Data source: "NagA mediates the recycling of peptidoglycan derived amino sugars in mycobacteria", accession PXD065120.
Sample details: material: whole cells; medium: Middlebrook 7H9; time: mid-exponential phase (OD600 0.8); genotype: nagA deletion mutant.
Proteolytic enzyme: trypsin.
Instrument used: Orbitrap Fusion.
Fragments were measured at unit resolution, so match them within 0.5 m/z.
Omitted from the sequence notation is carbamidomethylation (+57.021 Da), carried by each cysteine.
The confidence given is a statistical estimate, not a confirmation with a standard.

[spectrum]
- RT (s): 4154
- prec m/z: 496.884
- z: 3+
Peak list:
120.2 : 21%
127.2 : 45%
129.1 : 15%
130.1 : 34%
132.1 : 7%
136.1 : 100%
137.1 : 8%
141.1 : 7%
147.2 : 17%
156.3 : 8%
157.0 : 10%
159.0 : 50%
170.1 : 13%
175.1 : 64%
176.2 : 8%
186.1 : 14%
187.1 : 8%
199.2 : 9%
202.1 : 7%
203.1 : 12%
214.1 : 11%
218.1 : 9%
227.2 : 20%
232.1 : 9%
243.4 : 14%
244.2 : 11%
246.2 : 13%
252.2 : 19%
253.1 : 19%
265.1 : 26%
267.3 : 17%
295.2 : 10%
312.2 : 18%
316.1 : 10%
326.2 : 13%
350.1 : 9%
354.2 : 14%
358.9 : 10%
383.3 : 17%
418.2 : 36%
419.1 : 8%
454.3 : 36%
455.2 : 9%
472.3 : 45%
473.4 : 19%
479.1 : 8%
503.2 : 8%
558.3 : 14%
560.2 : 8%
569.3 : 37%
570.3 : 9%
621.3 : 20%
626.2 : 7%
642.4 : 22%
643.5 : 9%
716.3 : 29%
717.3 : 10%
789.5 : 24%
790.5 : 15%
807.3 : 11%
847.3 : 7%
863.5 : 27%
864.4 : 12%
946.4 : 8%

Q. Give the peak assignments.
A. imm(F) at 120.2, imm(Y) at 136.1, imm(W) at 159.0, y1 at 175.1, a2 at 265.1, y2-NH3 at 295.2, y2 at 312.2, y6 2+ at 358.9, y3 at 383.3, y4 at 454.3, y4 iso1 at 455.2, b3 at 479.1, y5 at 569.3, y5 iso1 at 570.3, b4 at 626.2, y6 at 716.3, y6 iso1 at 717.3, y7 at 863.5, y7 iso1 at 864.4

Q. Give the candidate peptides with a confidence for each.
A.
  YEWM(ox)FFDAAHR, 95%

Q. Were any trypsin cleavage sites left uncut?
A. None present.

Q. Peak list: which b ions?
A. b3 and b4.